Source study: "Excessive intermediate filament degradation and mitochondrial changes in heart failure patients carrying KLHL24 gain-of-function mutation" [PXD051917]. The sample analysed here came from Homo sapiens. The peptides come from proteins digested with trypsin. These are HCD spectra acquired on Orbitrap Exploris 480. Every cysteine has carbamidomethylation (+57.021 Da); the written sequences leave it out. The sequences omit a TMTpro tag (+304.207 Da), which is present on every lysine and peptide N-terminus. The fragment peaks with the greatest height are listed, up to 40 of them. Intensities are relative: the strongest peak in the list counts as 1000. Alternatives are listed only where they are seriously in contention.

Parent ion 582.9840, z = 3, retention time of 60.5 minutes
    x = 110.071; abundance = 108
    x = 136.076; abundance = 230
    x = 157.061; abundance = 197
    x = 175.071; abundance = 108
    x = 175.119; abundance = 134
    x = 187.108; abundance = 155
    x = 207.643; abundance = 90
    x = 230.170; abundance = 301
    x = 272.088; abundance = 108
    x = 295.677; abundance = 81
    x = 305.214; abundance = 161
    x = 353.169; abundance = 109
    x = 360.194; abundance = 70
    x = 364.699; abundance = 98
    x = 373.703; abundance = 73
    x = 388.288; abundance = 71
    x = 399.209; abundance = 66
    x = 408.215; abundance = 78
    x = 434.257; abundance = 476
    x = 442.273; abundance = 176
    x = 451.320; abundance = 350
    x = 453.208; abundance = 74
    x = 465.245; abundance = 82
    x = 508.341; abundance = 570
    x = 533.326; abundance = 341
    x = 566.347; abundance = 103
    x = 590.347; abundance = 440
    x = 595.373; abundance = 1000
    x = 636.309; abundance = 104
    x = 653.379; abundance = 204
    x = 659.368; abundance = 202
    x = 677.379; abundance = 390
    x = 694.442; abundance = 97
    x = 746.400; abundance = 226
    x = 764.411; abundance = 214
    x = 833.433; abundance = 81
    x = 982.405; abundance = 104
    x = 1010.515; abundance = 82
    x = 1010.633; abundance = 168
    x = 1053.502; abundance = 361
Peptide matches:
- EVGSSSSDVSGK	0.99
Modifications: only the fixed ones
Calculated mass: 1745.9293 Da
Precursor error: +0.5 ppm
Cleavages seen: 9 of 11
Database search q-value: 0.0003
Protein: Calmodulin-regulated spectrin-associated protein 1 (CAMSAP1, Q5T5Y3)
Protein positions: 1207-1218
Neutral mass: 1745.930 Da
Stretches of unproven order: S6-D8
Annotation:
| m/z | ion |
|---|---|
| 157.061 | int SS-H2O |
| 175.071 | int SS |
| 187.108 | int VS |
| 305.214 | cleaved tag |
| 434.257 | b1+ |
| 451.320 | y1+ |
| 508.341 | y2+ |
| 533.326 | b2+ |
| 590.347 | b3+ |
| 595.373 | y3+ |
| 659.368 | b4-H2O+ |
| 677.379 | b4+ |
| 694.442 | y4+ |
| 746.400 | b5-H2O+ |
| 764.411 | b5+ |
| 833.433 | b6-H2O+ |
| 1053.502 | b8+ |